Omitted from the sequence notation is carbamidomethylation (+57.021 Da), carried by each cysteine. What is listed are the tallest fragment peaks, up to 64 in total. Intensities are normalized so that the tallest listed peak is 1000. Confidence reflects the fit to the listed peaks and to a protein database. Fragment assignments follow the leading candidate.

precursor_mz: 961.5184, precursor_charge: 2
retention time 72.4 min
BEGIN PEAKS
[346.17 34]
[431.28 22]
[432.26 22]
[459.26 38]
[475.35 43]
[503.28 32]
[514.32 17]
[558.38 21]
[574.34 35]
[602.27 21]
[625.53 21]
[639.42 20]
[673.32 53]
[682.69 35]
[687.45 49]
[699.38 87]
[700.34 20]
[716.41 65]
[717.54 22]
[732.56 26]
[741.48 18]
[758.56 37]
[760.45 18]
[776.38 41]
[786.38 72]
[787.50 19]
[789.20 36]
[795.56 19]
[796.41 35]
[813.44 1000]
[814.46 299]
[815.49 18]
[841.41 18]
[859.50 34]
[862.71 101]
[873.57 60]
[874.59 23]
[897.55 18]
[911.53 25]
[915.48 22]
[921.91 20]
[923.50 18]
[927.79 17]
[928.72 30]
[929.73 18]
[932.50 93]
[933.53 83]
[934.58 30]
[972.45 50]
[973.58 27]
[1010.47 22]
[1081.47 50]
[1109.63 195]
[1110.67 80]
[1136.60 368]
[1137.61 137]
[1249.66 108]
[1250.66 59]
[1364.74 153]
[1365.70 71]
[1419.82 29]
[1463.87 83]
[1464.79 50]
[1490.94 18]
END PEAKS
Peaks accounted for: 346.17 b3 | 431.28 a4 | 432.26 y4 | 459.26 b4 | 503.28 y5 | 558.38 b5 | 602.27 y6 | 625.53 y11^2 | 673.32 b6 | 699.38 y7-17 | 700.34 y7-17 iso1 | 716.41 y7 | 717.54 y7 iso1 | 732.56 y13^2 | 758.56 a7 | 786.38 b7 | 787.50 b7 iso1 | 796.41 y8-17 | 813.44 y8 | 814.46 y8 iso1 | 862.71 y15^2 | 932.50 y9-18 | 972.45 b8 | 973.58 b8 iso1 | 1109.63 b9 | 1110.67 b9 iso1 | 1136.60 y10 | 1137.61 y10 iso1 | 1249.66 y11 | 1250.66 y11 iso1 | 1364.74 y12 | 1365.70 y12 iso1 | 1419.82 b12 | 1463.87 y13 | 1464.79 y13 iso1
Proposed sequence: VVFIVDLWHPNVAGAER
How sure: almost certain, 99%
Other candidates: none
Modifications: none
Calculated mass: 1921.0210 Da
Error: +0.6 ppm
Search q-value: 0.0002
Measured neutral mass: 1921.022 Da

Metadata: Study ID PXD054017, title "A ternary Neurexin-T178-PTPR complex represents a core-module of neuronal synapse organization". The study covers Mus musculus and Rattus norvegicus. The proteins were cleaved with trypsin. MS2 resolution: low (0.5 m/z tolerance).